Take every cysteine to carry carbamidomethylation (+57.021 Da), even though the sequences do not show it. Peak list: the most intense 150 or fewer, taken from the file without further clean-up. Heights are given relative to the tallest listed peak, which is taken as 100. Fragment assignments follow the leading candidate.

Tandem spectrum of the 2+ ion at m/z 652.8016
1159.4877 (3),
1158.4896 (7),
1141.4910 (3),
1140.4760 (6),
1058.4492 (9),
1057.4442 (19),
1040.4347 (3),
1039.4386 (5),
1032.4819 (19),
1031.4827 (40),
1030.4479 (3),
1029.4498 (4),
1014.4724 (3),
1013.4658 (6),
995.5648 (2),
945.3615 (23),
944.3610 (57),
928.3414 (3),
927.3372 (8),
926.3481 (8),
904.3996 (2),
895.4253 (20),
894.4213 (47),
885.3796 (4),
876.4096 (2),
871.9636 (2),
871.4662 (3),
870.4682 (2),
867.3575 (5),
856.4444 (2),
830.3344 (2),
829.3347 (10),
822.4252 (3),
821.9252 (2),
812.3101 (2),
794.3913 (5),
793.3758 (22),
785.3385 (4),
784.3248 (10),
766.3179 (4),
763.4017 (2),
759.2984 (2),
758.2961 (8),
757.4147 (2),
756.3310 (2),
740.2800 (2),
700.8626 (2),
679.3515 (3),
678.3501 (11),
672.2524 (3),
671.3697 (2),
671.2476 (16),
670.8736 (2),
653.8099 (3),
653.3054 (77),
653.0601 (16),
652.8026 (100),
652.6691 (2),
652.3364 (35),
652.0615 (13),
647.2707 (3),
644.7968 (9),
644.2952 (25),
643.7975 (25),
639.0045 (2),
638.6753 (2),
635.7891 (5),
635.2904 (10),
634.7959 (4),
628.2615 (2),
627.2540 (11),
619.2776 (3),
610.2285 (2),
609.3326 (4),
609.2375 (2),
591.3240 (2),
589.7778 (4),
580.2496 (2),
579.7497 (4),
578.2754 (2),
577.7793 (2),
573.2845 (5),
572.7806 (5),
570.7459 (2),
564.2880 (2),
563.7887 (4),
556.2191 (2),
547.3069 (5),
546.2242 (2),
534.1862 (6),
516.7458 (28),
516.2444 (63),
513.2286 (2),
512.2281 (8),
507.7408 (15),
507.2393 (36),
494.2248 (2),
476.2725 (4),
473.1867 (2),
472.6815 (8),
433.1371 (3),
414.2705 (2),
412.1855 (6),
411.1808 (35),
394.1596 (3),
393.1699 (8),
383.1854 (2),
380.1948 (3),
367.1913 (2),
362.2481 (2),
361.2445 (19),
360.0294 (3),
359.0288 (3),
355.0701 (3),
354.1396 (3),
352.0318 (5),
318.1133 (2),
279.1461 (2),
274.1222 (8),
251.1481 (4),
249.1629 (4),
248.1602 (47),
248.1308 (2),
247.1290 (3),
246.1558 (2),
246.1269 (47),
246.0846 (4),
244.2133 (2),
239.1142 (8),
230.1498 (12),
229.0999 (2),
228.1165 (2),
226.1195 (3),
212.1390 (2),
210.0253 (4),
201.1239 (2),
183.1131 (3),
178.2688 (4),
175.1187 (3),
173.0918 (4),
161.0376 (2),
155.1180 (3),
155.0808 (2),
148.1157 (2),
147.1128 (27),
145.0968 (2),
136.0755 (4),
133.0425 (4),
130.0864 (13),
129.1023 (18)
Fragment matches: 129.1023 is y1-H2O, 130.0864 is y1-NH3, 133.0425 is a1, 147.1128 is y1, 148.1157 is y1+i, 230.1498 is y2-H2O, 239.1142 is internal-HT, 246.1269 is a2, 247.1290 is a2+i, 248.1602 is y2, 249.1629 is y2+i, 251.1481 is internal-LH, 274.1222 is b2, 318.1133 is internal-DMA, 354.1396 is internal-HTD, 361.2445 is y3, 362.2481 is y3+i, 383.1854 is a3, 393.1699 is b3-H2O, 411.1808 is b3, 412.1855 is b3+i, 433.1371 is internal-DMAD, 472.6815 is b8²⁺, 473.1867 is b8²⁺+i, 476.2725 is y4, 507.2393 is y9-H2O²⁺, 507.7408 is y9-H2O²⁺+i, 512.2281 is b4, 513.2286 is b4+i, 516.2444 is y9²⁺, 516.7458 is y9²⁺+i, 547.3069 is y5, 570.7459 is b10-H2O²⁺, 579.7497 is b10²⁺, 580.2496 is b10²⁺+i, 627.2540 is b5, 628.2615 is b5+i, 643.7975 is prec-H2O²⁺, 644.2952 is prec-H2O²⁺+i, 644.7968 is prec-H2O²⁺+2i, 652.8026 is prec²⁺, 653.3054 is prec²⁺+i, 653.8099 is prec²⁺+2i, 678.3501 is y6, 679.3515 is y6+i, 740.2800 is b6-H2O, 758.2961 is b6, 759.2984 is b6+i, 793.3758 is y7, 829.3347 is b7, 830.3344 is b7+i, 876.4096 is y8-H2O, 894.4213 is y8, 895.4253 is y8+i, 926.3481 is b8-H2O, 944.3610 is b8, 945.3615 is b8+i, 1013.4658 is y9-H2O, 1014.4724 is y9-H2O+i, 1029.4498 is a9, 1030.4479 is a9+i, 1031.4827 is y9, 1032.4819 is y9+i, 1039.4386 is b9-H2O, 1040.4347 is b9-H2O+i, 1057.4442 is b9, 1058.4492 is b9+i, 1140.4760 is b10-H2O, 1158.4896 is b10, 1159.4877 is b10+i
Sequence: CLHTDMADITK [0.99]
Formula: C53H89N15O19S2
Calculated monoisotopic mass: 1303.5901 Da
Precursor mass error: -1.1 ppm
Share of listed intensity explained: 77%
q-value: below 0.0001
Protein match: N-acetyltransferase 8 (Nat8, Q9JIY7)
Protein positions: 89-99
Taxon: Mus musculus
Observed mass: 1303.589 Da

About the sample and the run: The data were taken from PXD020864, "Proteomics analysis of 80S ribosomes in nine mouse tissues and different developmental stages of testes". Taxonomy: Mus musculus. Conditions of this sample: material: kidney; time: adult; extract: 80S ribosome (monosome) proteins. Proteins were digested with trypsin. Mass spectrometer Orbitrap Fusion Lumos, fragmentation HCD.